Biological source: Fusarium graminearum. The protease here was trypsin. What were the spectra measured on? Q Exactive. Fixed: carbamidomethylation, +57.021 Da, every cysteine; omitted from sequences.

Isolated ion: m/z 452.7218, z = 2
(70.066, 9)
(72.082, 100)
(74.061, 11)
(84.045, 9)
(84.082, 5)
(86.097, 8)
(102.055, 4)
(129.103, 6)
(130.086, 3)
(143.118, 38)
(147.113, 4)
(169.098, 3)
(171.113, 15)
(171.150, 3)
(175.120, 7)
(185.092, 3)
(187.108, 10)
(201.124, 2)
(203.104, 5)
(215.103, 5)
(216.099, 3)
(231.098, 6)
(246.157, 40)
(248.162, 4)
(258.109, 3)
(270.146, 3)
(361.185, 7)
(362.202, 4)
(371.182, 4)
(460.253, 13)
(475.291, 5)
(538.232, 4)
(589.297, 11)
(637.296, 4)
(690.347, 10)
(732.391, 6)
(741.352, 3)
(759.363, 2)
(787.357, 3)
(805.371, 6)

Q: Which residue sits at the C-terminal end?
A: Arginine (R).

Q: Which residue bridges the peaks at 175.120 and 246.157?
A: With a residue mass of 71.037, alanine (A) matches the gap of 71.037.

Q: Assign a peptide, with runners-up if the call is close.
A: TDVVEDAR
Conf.: 0.85
Runners-up: TDVEVDAR, probability 0.05
These differ by one swap of neighbours.

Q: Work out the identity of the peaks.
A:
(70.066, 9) [none]
(72.082, 100) [imm(V)]
(74.061, 11) [a1]
(84.045, 9) [imm(E-18)]
(84.082, 5) [none]
(86.097, 8) [none]
(102.055, 4) [imm(E)]
(129.103, 6) [none]
(130.086, 3) [none]
(143.118, 38) [none]
(147.113, 4) [none]
(169.098, 3) [none]
(171.113, 15) [none]
(171.150, 3) [none]
(175.120, 7) [y1]
(185.092, 3) [none]
(187.108, 10) [internal-DV-28]
(201.124, 2) [none]
(203.104, 5) [none]
(215.103, 5) [internal-DV]
(216.099, 3) [none]
(231.098, 6) [none]
(246.157, 40) [y2]
(248.162, 4) [none]
(258.109, 3) [none]
(270.146, 3) [none]
(361.185, 7) [y3]
(362.202, 4) [none]
(371.182, 4) [none]
(460.253, 13) [none]
(475.291, 5) [none]
(538.232, 4) [none]
(589.297, 11) [y5]
(637.296, 4) [none]
(690.347, 10) [none]
(732.391, 6) [none]
(741.352, 3) [none]
(759.363, 2) [none]
(787.357, 3) [none]
(805.371, 6) [none]

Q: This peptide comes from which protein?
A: DJ-1/PfpI domain-containing protein (FUG_LOCUS187936, A0A2H3FCQ4, Gibberella zeae), residues 176 to 183.

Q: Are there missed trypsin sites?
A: No missed cleavages.

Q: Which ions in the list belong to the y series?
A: y1, y2, y3 and y5.

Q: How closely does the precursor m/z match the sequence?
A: Calculated m/z 452.7222 implies an error of -0.8 ppm.